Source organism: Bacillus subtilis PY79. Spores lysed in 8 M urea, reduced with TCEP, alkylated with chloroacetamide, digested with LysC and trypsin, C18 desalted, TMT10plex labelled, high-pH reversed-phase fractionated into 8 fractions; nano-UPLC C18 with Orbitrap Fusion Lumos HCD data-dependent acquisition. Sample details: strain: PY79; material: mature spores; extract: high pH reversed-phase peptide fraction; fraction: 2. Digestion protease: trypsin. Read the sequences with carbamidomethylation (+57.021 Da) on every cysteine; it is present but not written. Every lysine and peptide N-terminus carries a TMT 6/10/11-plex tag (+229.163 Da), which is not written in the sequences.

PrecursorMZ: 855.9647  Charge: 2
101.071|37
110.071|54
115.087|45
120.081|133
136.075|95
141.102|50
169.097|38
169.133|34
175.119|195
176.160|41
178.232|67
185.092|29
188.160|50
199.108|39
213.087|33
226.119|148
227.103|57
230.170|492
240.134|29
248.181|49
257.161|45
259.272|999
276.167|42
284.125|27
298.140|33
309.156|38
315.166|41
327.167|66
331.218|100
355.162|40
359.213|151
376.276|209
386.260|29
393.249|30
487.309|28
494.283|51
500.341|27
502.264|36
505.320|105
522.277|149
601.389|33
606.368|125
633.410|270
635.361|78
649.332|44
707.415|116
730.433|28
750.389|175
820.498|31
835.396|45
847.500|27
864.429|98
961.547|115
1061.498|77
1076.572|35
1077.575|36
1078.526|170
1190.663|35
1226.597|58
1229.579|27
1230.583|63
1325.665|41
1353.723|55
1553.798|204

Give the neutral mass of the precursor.
1709.915 Da, from (m/z − 1.00728) × 2.

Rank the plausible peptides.
EYIDNVDFVIVR - 0.99

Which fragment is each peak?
{"tag ion": 230.170, "y5+": 633.410, "y1+": 175.119, "b4+": 750.389, "b7+": 1078.526, "b1+": 359.213, "b2+": 522.277, "F immonium": 120.081, "y8+": 961.547, "a1+": 331.218, "b5+": 864.429, "Y immonium": 136.075, "b3+": 635.361, "b7-NH3+": 1061.498, "a2+": 494.283, "y2-NH3+": 257.161, "y9+ 13C": 1077.575, "y9+": 1076.572, "y7+": 847.500}

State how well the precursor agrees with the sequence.
Calc. m/z 855.9668, error -2.5 ppm.

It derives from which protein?
3-isopropylmalate dehydrogenase (leuB, P05645), residues 123 to 134.

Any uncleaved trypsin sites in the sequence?
No.